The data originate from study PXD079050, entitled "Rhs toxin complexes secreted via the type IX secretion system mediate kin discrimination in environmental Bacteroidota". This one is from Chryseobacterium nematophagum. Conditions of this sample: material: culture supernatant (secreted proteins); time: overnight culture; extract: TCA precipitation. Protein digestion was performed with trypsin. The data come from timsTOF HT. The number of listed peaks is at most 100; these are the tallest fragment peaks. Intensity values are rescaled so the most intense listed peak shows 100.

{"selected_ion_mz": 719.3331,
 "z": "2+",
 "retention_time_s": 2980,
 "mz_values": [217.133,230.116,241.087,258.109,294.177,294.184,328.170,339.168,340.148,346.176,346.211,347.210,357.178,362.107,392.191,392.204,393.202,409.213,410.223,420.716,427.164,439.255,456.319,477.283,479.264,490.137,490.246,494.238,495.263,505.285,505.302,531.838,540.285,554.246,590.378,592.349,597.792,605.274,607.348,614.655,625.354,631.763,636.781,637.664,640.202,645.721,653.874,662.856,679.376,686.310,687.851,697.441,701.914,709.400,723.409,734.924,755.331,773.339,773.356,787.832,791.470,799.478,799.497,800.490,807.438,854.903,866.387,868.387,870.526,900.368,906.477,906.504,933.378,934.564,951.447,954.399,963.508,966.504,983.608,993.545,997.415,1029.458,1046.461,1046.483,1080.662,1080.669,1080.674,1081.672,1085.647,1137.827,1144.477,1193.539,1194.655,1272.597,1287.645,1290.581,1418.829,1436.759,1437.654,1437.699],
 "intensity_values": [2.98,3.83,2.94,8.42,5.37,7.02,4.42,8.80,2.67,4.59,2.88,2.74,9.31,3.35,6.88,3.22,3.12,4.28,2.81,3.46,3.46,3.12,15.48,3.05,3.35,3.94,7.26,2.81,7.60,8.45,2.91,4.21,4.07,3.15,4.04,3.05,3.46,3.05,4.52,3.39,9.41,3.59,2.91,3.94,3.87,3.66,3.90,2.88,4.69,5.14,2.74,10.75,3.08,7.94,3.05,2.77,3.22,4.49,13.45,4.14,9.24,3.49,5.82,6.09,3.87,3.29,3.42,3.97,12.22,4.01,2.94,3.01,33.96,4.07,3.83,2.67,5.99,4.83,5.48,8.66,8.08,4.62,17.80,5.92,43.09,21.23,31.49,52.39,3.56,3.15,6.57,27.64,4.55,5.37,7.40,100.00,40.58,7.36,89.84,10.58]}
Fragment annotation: y2+ (294.184), y3+ (409.213), y5+ (686.310), y6+ (773.339), y7+ (933.378), y8+ (1046.461), y9+ (1193.539), y10+ (1290.581), b3+ (392.191), b4+ (505.285), b7+ (866.387), b8+ (1029.458), b9+ (1144.477), y6-H2O+ (755.331), y10-H2O+ (1272.597), y10-H2O++ (636.781), a2+ (217.133), a4+ (477.283), parent+ (1437.654), internal PFLC[Carbamidomethyl]S (605.274)
Interpretation: FPFLC[Carbamidomethyl]SNYDFK, 99%
Modified residues: carbamidomethylation on C5
Monoisotopic mass: 1436.6435 Da
Error: +5.7 ppm
Matched intensity: 37%
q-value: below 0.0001
Precursor neutral mass: 1436.652 Da
Residues whose order the peaks leave open: F10-K11
Likely also present: MLTVSNLSLQFGK, 2+, precursor 719.40. Ions: y4+ (479.264), y5+ (592.349), y6+ (679.376), y8+ (906.504)